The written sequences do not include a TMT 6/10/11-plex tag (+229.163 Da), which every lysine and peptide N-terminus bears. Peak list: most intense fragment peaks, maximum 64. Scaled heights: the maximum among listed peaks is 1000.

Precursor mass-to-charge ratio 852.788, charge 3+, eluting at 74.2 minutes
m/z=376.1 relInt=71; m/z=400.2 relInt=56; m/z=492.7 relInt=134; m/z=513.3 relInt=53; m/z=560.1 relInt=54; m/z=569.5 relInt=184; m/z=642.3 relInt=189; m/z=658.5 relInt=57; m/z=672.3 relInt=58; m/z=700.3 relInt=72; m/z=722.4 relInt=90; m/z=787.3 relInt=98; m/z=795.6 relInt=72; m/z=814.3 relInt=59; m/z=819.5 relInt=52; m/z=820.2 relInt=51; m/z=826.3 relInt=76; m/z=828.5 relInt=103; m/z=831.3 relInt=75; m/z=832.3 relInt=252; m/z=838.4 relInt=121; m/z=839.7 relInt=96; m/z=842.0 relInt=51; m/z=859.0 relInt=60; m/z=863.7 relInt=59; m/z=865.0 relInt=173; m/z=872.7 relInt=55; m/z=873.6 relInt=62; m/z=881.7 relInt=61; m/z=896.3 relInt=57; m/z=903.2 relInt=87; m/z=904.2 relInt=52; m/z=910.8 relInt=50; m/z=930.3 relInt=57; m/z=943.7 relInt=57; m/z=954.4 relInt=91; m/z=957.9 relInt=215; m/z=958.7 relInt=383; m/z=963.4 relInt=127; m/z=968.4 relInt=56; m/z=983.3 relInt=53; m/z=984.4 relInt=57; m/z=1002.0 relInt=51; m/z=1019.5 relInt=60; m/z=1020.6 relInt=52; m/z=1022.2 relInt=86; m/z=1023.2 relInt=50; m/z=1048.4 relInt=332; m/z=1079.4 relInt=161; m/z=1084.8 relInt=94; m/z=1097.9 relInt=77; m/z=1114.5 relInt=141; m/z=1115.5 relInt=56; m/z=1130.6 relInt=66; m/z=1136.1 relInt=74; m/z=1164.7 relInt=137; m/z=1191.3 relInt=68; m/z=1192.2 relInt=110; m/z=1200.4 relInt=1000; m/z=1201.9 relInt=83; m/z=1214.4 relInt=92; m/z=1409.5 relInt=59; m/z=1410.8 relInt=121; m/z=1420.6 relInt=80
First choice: GIIEGERYPVVMSTYLGVMGR
Reliability: 99%
Other candidates: none close
Modified residues: only the fixed ones | Intensity explained: 35% | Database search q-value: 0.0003 | Species: Homo sapiens | Precursor neutral mass: 2555.342 Da
Explained peaks: 1048.4 b17++, 957.9 y17++, 642.3 b4, 865.0 y15++, 1079.4 y19++, 1114.5 y10, 492.7 b7++ or y9++, 963.4 b15++, 828.5 b6, 787.3 b12++ or y14++, 954.4 b15-H2O++ or b15-NH3++, 1097.9 b18++, 1130.6 b8-NH3, 881.7 b14++, 1019.5 b16++, 1409.5 y13, 672.3 b10++, 896.3 y8, 984.4 b7, 400.2 b2, 1115.5 y10 M+1, 513.3 b3

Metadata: Species of origin: Homo sapiens. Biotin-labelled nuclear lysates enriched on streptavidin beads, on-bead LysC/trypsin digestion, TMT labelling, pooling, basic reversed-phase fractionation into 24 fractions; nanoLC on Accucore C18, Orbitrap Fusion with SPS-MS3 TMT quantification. Sample conditions: material: nuclear lysate; extract: streptavidin enrichment of biotin-tagged chromatin proteins. The protein sample was treated with trypsin for digestion. Instrument used: LTQ Orbitrap. Fragmentation used: CID. Fragment m/z values are accurate only to about 0.5.